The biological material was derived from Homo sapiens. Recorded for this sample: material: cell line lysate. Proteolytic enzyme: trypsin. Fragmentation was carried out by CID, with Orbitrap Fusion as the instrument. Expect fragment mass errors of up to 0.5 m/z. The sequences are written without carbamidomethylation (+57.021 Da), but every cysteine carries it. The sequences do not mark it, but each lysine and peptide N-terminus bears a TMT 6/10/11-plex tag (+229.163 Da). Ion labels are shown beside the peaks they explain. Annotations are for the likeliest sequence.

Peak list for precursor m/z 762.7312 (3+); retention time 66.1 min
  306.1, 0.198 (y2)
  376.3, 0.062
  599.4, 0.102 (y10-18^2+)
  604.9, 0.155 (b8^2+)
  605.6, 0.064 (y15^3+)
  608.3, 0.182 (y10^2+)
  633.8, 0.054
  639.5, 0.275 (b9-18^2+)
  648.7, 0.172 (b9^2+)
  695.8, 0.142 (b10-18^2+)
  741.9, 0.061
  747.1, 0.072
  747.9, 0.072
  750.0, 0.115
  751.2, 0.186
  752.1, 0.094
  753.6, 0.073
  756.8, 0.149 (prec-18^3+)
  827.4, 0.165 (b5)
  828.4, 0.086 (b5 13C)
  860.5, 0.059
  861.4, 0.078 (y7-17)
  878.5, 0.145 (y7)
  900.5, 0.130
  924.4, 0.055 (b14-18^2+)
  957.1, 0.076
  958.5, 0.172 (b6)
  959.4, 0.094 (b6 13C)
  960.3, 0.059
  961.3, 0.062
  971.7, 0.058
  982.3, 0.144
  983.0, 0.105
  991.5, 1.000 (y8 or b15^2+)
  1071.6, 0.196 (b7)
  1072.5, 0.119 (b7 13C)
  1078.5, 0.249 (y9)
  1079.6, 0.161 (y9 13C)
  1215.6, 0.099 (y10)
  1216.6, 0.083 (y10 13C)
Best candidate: EILLEMIHSIQNSQDMR (99%)
Mods: only the fixed ones
Formula: C94[13C]4H165N26[15N]O31S2
Calculated monoisotopic mass: 2285.1711 Da
Backbone bonds with an ion: 8 of 16
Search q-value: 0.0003
Protein: BAG family molecular chaperone regulator 2 (BAG2, O95816)
Position in protein: 54-70
Taxon: Homo sapiens
Order taken from the database: E1-I2, L3-E5, Q11-D15, M16-R17